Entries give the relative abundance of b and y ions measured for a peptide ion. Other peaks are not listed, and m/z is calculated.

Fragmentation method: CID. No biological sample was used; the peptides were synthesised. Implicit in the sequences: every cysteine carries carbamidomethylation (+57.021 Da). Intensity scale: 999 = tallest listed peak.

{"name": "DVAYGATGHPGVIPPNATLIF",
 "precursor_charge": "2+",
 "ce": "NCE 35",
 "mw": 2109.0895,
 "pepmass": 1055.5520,
 "peak_list": {"392.254": [3, "y3"], "449.203": [4, "b4"], "485.225": [1, "b10++"], "493.302": [5, "y4"], "506.225": [2, "b5"], "513.736": [1, "b11++"], "563.270": [2, "b12++"], "564.339": [3, "y5"], "577.262": [12, "b6"], "668.338": [1, "b14++"], "678.309": [12, "b7"], "678.382": [12, "y6"], "688.390": [1, "y13++"], "735.331": [5, "b8"], "767.425": [1, "y15++"], "773.886": [12, "b16++"], "775.435": [10, "y7"], "809.405": [26, "b17++"], "831.454": [10, "y17++"], "859.928": [83, "b18++"], "872.390": [804, "b9"], "872.488": [804, "y8"], "912.986": [20, "y18++"], "916.471": [390, "b19++"], "948.504": [23, "y19++"], "969.442": [5, "b10"], "973.013": [783, "b20++"], "985.572": [61, "y9"], "998.039": [11, "y20++"], "1026.464": [7, "b11"], "1084.640": [1, "y10"], "1125.532": [85, "b12"], "1141.662": [3, "y11"], "1238.616": [999, "b13"], "1238.714": [999, "y12"], "1335.669": [11, "b14"], "1375.773": [10, "y13"], "1432.722": [39, "b15"], "1432.795": [39, "y14"], "1533.842": [20, "y15"], "1546.765": [15, "b16"], "1604.880": [4, "y16"], "1617.802": [26, "b17"], "1661.901": [11, "y17"], "1718.850": [17, "b18"], "1824.964": [1, "y18"], "1831.934": [9, "b19"], "1945.018": [1, "b20"]}}

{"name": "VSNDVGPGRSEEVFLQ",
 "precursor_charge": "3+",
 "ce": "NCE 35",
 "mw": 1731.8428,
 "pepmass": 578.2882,
 "peak_list": {"187.108": [6, "b2"], "260.160": [53, "y2"], "301.151": [7, "b3"], "407.229": [48, "y3"], "416.178": [22, "b4"], "485.241": [24, "b10++"], "504.261": [78, "y8++"], "506.297": [25, "y4"], "515.246": [76, "b5"], "549.762": [19, "b11++"], "572.267": [28, "b6"], "609.809": [129, "y11++"], "614.284": [34, "b12++"], "635.340": [6, "y5"], "659.344": [30, "y12++"], "663.818": [163, "b13++"], "669.320": [5, "b7"], "726.342": [47, "b8"], "737.352": [462, "b14++"], "764.383": [9, "y6"], "773.878": [21, "y14++"], "793.894": [999, "b15++"], "817.394": [16, "y15++"], "851.415": [4, "y7"], "882.443": [11, "b9"], "969.475": [4, "b10"], "1007.516": [1, "y8"], "1064.537": [1, "y9"], "1098.517": [1, "b11"], "1218.611": [1, "y11"], "1227.560": [7, "b12"], "1326.628": [1, "b13"], "1473.697": [2, "b14"]}}

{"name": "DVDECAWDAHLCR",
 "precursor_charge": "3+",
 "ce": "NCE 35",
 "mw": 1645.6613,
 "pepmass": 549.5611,
 "peak_list": {"168.078": [1, "y2++"], "175.119": [2, "y1"], "215.103": [63, "b2"], "293.150": [7, "y4++"], "328.668": [9, "y5++"], "330.130": [16, "b3"], "335.150": [1, "y2"], "386.182": [33, "y6++"], "448.234": [3, "y3"], "459.172": [12, "b4"], "479.222": [45, "y7++"], "514.740": [33, "y8++"], "585.293": [4, "y4"], "594.755": [59, "y9++"], "619.203": [14, "b5"], "656.330": [5, "y5"], "659.277": [54, "y10++"], "690.240": [16, "b6"], "716.790": [999, "y11++"], "766.324": [2, "y12++"], "771.357": [25, "y6"], "876.319": [7, "b7"], "957.436": [2, "y7"], "991.346": [3, "b8"]}}

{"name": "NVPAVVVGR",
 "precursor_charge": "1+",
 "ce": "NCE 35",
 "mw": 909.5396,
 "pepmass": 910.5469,
 "peak_list": {"311.171": [64, "b3"], "331.209": [143, "y3"], "382.208": [185, "b4"], "430.277": [151, "y4"], "481.277": [607, "b5"], "529.346": [157, "y5"], "580.345": [869, "b6"], "600.383": [38, "y6"], "679.414": [599, "b7"], "697.436": [999, "y7"], "736.435": [132, "b8"], "796.504": [235, "y8"]}}

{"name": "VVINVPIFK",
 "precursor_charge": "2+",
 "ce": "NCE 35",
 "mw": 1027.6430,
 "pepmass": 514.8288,
 "peak_list": {"147.113": [2, "y1"], "199.144": [262, "b2"], "294.181": [21, "y2"], "312.228": [61, "b3"], "407.265": [16, "y3"], "415.760": [316, "y7++"], "426.271": [50, "b4"], "465.295": [37, "y8++"], "504.318": [248, "y4"], "525.340": [60, "b5"], "603.386": [85, "y5"], "622.392": [3, "b6"], "717.429": [322, "y6"], "735.476": [14, "b7"], "830.513": [999, "y7"], "882.545": [42, "b8"], "929.582": [19, "y8"]}}